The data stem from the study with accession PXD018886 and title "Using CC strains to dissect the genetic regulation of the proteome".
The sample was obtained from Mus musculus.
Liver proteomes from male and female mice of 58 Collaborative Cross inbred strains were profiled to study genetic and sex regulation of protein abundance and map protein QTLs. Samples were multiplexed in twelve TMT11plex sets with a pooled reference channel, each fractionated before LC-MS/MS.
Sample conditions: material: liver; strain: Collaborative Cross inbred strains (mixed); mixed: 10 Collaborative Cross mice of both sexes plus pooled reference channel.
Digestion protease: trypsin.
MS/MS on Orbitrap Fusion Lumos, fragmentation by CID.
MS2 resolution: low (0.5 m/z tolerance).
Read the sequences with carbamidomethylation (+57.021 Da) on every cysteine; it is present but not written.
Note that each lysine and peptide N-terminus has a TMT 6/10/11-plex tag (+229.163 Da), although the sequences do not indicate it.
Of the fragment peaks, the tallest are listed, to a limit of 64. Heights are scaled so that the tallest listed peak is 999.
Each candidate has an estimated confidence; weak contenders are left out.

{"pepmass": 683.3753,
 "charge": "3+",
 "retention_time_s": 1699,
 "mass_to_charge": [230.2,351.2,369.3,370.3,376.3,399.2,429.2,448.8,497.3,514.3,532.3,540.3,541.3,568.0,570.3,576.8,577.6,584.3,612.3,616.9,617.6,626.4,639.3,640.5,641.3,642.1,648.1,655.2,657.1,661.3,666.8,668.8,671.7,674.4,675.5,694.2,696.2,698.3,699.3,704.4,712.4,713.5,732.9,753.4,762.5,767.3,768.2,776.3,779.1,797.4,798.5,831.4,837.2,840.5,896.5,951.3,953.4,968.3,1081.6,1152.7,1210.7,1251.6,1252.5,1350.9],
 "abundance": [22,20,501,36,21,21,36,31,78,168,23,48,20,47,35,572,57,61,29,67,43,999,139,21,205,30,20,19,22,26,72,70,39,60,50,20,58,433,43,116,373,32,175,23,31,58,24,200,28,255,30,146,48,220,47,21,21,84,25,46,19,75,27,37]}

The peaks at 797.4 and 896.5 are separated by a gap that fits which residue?
Observed 99.1, residue mass 99.1, matched to valine (V).

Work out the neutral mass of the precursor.
Computed: 2047.104 Da. Method: (m/z − 1.00728) × 3.

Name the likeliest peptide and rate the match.
GNLPTPGSQAVVGGSQPPR, probability 0.99

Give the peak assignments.
y3-H2O	351.2
y3	369.3
y3 13C	370.3
y8²⁺	399.2
y9²⁺	448.8
b3	514.3
b9-H2O²⁺	532.3
b10²⁺	576.8
y5	584.3
b11²⁺	626.4
y6	641.3
y6 13C	642.1
b12-H2O²⁺	666.8
y14²⁺	668.8
y7	698.3
y7 13C	699.3
b13²⁺	704.4
b5	712.4
b5 13C	713.5
b14²⁺	732.9
b15²⁺	776.3
y8	797.4
y8 13C	798.5
b16-H2O²⁺	831.4
b16²⁺	840.5
y9	896.5
b8	953.4
b9	1081.6
b10	1152.7
b11	1251.6
b11 13C	1252.5

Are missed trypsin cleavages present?
No, none.